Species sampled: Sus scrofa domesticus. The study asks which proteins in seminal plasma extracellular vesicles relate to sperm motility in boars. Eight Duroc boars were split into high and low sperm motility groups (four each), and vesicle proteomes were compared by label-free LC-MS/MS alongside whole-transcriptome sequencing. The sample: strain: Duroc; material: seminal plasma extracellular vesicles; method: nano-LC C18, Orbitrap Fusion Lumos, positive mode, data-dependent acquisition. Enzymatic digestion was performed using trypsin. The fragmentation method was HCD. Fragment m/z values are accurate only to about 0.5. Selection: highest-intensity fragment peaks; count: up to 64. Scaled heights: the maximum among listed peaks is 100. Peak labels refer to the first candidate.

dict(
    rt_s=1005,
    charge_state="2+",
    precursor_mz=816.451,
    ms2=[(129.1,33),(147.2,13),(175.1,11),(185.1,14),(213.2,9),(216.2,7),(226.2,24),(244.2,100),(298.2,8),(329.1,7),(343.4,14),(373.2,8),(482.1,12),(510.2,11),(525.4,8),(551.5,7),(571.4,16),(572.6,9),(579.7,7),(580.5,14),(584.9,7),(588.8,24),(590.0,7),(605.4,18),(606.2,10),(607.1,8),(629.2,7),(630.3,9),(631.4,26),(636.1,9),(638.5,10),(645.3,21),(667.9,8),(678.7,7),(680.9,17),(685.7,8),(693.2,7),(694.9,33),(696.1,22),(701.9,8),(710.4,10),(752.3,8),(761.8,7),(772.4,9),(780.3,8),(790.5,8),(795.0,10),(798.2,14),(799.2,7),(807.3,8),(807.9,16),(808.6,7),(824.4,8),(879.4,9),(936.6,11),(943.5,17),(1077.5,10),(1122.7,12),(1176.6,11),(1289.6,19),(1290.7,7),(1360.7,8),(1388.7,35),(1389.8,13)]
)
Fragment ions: 147.2: y1 +K, 244.2: y2 +P, 343.4: y3 +V, 808.6: y7, 936.6: y8 +K, 1122.7: y9 +W, 630.3: y10(2+) +H, 710.4: y11(2+) +C[Carbamidomethyl], 213.2: b2 +LV, 373.2: b3 +C[Carbamidomethyl], 510.2: b4 +H, 824.4: b6 +WK, 1176.6: b9 +HSQ, 588.8: b9(2+), 1289.6: b10 +I, 645.3: b10(2+), 1388.7: b11 +V, 694.9: b11(2+), 129.1: y1-18, 226.2: y2-18, 790.5: y7-18, 943.5: b7-18, 185.1: a2, 1360.7: a11, 1290.7: b10 iso1, 1389.8: b11 iso1
ID: LVC[Carbamidomethyl]HWKHSQIVPK
Posterior probability: 99%
Competing matches: none
Modified residues: carbamidomethylation on C3; Molecular formula: C75H118N22O17S; Theoretical neutral mass: 1630.8766 Da; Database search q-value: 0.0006; Observed mass: 1630.887 Da; Order taken from the database: L1-V2, H7-Q9